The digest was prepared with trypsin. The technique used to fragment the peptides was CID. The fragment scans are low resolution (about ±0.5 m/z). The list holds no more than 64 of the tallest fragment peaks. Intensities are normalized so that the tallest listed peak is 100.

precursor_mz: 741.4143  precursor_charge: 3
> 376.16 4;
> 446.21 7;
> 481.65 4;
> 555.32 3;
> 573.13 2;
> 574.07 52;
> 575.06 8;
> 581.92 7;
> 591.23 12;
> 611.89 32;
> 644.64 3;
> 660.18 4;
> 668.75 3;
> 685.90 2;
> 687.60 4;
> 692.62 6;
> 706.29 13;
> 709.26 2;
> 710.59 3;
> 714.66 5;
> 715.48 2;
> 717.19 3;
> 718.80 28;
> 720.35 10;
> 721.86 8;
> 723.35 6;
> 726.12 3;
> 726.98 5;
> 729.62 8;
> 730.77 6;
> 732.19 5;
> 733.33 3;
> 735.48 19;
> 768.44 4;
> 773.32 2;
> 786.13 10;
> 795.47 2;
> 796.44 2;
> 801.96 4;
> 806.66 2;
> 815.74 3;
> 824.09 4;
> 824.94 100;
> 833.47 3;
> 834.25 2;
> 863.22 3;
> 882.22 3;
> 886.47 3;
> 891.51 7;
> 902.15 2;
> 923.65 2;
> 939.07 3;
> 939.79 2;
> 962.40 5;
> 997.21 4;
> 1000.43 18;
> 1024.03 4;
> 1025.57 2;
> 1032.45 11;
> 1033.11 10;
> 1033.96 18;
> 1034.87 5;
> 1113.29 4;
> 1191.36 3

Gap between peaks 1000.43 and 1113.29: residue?
The residue mass of leucine or isoleucine (L/I) is 113.08, which matches the gap of 112.86.

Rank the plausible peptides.
[TMT6plex]-DNDPDVDLFAGTK[TMT6plex]K[TMT6plex]
Probability correct: 99%
Runners-up: nothing close

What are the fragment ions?
376.16 y(1); 574.07 b(3); 575.06 b(3) 13C; 611.89 y(7)^2; 718.80 y(9)^2; 735.48 precursor-18^3; 786.13 b(5); 824.94 y(11)^2; 891.51 y(4); 962.40 y(5); 1000.43 b(7); 1113.29 b(8)

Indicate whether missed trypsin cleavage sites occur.
The sequence shows 1: after K13.

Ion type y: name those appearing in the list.
y1, y4, y5, y7, y9 and y11.

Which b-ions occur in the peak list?
b3, b5, b7 and b8.

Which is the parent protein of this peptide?
WASH complex subunit 2 (Washc2, Q6PGL7), residues 850 to 863.